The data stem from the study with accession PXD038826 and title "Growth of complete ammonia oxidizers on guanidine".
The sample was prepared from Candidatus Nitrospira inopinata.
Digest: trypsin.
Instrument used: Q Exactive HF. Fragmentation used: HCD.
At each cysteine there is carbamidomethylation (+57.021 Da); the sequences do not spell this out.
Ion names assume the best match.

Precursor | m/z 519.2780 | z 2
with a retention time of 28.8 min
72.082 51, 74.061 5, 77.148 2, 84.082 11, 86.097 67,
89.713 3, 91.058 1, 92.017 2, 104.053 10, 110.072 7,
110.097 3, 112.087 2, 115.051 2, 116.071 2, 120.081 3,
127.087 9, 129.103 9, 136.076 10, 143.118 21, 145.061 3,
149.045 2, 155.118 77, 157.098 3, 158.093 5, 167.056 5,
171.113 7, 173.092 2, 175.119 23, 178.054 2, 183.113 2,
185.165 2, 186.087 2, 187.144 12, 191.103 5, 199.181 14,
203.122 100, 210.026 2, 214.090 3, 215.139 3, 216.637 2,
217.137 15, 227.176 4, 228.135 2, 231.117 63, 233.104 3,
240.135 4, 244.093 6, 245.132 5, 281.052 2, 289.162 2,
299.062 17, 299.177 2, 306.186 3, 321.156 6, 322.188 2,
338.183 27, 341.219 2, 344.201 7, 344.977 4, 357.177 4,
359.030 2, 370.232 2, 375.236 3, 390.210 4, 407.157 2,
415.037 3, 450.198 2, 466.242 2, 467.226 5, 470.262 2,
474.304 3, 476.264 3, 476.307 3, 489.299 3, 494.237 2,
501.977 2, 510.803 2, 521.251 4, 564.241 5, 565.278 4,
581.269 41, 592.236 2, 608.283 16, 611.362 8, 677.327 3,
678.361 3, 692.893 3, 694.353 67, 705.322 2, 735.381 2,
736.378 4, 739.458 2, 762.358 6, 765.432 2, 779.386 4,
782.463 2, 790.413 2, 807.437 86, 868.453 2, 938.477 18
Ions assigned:
175.119	y1 +R
338.183	y2 +Y
467.226	y3 +E
581.269	y4 +N
694.353	y5 +I
807.437	y6 +I
938.477	y7 +M
231.117	b2 +VM
344.201	b3 +I
158.093	y1-17
321.156	y2-17
450.198	y3-17
564.241	y4-17
677.327	y5-17
790.413	y6-17
203.122	a2
199.181	II-28 internal
217.137	MI-28 internal
227.176	II internal
228.135	IN internal
244.093	NE internal
245.132	MI internal
341.219	IIN internal
357.177	INE internal
407.157	NEY internal
470.262	IINE internal
72.082	immonium V
86.097	immonium L/I
104.053	immonium M
112.087	immonium R-17
136.076	immonium Y
Peptide: VMIINEYR
How sure: 99%
Next best: -
Elemental formula: C46H76N12O13S; Calculated mass: 1036.5376 Da; Explained intensity: 65%; Source protein: Putative Fe(2+)-trafficking protein YggX (NITINOP_2472, A0A0S4KYH6); Observed mass: 1036.541 Da; Order not fixed by the main ion series: none